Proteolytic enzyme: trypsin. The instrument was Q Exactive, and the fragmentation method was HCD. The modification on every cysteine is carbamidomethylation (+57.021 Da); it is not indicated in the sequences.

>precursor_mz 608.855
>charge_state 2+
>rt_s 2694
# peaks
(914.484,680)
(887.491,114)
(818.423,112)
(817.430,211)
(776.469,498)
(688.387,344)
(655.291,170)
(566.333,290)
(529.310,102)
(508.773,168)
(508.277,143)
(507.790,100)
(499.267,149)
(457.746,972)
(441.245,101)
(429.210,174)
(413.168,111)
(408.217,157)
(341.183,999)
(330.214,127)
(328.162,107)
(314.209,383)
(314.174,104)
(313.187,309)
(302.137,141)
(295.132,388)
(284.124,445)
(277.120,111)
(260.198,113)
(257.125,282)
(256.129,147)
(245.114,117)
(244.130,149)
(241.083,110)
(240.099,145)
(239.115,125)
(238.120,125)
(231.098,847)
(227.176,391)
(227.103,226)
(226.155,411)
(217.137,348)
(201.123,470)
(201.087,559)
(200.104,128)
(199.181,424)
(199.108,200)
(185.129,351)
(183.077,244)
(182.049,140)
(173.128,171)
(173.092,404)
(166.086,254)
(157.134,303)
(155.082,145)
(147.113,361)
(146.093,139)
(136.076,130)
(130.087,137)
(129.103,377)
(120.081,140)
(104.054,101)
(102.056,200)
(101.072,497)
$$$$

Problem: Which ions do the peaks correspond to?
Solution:
- 244.130: y2 +PQ
- 341.183: y3 +P
- 566.333: y5 +PK
- 776.469: y7 +PL
- 185.129: b2 +IA
- 313.187: b3 +Q
- 441.245: b4 +Q
- 227.103: y2-NH3
- 887.491: y8-NH3
- 508.277: y9-NH3++
- 157.134: a2
- 328.162: AQQ internal
- 101.072: imm. Q
- 508.773: y9-NH3++ isotope

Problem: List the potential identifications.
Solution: IAQQPLPKPPQ (99%)